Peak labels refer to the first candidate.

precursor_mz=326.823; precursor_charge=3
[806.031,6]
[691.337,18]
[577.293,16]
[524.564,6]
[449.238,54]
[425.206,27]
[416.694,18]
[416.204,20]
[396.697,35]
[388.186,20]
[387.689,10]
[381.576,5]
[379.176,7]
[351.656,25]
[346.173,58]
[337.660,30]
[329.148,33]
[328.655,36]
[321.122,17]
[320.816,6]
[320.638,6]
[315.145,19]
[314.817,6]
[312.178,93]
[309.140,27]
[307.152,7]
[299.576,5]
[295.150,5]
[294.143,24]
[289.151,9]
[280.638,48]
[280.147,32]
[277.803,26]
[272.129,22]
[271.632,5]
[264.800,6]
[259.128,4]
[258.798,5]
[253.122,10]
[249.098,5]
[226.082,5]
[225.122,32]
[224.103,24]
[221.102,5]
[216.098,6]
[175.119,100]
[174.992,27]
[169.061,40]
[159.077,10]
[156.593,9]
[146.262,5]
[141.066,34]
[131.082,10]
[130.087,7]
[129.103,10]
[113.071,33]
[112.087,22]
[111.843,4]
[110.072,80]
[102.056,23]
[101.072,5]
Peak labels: [(101.07, "imm. Q"), (102.06, "a_1"), (110.07, "imm. H"), (112.09, "imm. R-NH3"), (156.59, "y_2 2+"), (159.08, "a_2"), (169.06, "b_2-H2O"), (175.12, "y_1"), (216.10, "internal-TN"), (225.12, "y_3 2+"), (264.80, "y_6 3+"), (280.64, "y_4-NH3 2+"), (289.15, "y_4 2+"), (295.15, "y_2-NH3"), (312.18, "y_2"), (320.82, "precursor-H2O 3+"), (337.66, "y_5-NH3 2+"), (346.17, "y_5 2+"), (387.69, "y_6-H2O 2+"), (388.19, "y_6-NH3 2+"), (396.70, "y_6 2+"), (416.20, "y_7-H2O 2+"), (416.69, "y_7-NH3 2+"), (425.21, "y_7 2+"), (449.24, "y_3"), (577.29, "y_4"), (691.34, "y_5")]
Best hit: EGTNQHHR
Confidence: 0.99
Mods: none
Molecular formula: C38H59N17O14
Calculated mass: 977.4427 Da
Bond coverage: 7 of 7
From protein: Probable bifunctional dTTP/UTP pyrophosphatase/methyltransferase protein (ASMTL, O95671)

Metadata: Sample species: Homo sapiens. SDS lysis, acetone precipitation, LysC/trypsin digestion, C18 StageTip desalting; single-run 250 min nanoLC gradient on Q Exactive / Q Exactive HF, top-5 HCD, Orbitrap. Conditions of this sample: material: cell line; strain: IGROV1CP. The peptides come from proteins digested with trypsin. For these spectra the fragmentation method was HCD.